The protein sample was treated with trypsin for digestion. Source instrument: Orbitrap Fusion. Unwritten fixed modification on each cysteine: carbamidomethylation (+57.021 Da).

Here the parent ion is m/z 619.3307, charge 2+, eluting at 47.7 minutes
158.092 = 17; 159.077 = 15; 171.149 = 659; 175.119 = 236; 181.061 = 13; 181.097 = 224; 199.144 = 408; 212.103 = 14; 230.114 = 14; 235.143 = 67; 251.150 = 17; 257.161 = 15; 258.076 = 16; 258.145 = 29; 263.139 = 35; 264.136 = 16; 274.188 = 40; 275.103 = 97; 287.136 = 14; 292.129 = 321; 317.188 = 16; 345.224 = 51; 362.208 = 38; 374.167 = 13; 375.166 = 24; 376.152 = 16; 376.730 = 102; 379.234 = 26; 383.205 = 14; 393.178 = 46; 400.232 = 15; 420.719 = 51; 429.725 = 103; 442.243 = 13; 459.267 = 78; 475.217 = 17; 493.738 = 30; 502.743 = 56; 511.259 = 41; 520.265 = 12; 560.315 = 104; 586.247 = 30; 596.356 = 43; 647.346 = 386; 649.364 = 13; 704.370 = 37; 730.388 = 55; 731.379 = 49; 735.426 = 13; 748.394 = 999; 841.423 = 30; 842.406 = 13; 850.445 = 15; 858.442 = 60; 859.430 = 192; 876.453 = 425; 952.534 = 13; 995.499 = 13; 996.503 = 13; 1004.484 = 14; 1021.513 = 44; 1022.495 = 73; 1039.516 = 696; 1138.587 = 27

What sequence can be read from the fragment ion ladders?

Neutral mass 1236.647 Da (precursor m/z 619.3307, 2+).

Here is the y series, read from the C-terminus and starting from water plus a proton (19.018):
y1 175.119: +156.101 = R
y2 274.188: +99.069 = V
y3 345.224: +71.036 = A
y4 459.267: +114.043 = N
y5 560.315: +101.048 = T
y6 647.346: +87.031 = S
y7 748.394: +101.048 = T
y8 876.453: +128.059 = Q
y9 1039.516: +163.063 = Y
y10 1138.587: +99.071 = V
What remains between the final y ion and the whole peptide (MH+)? 99.07 = V

Start at 1.007 (a proton) and follow the b series from the N-terminus:
b2 199.144: +198.137 = possibly V + V
b3 362.208: +163.064 = Y

The matched peptide is VVYQTSTNAVR, calculated mass 1236.646 Da.

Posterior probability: 0.99
Fragment matches:
y1 +R	175.119
y2 +V	274.188
y3 +A	345.224
y4 +N	459.267
y5 +T	560.315
y6 +S	647.346
y7 +T	748.394
y8 +Q	876.453
y9 +Y	1039.516
y9++	520.265
y10 +V	1138.587
b2 +VV	199.144
b3 +Y	362.208
y1-NH3	158.092
y2-NH3	257.161
y4-NH3	442.243
y7-H2O	730.388
y8-H2O	858.442
y8-NH3	859.430
y8-H2O++	429.725
y9-H2O	1021.513
y9-NH3	1022.495
y9-H2O++	511.259
a2	171.149
internal-QT-H2O	212.103
internal-QT	230.114
internal-VY-CO	235.143
internal-VY	263.139
internal-YQ-CO	264.136
internal-TNA	287.136
internal-YQ	292.129
internal-STNA	374.167
internal-YQT-H2O	375.166
internal-YQT	393.178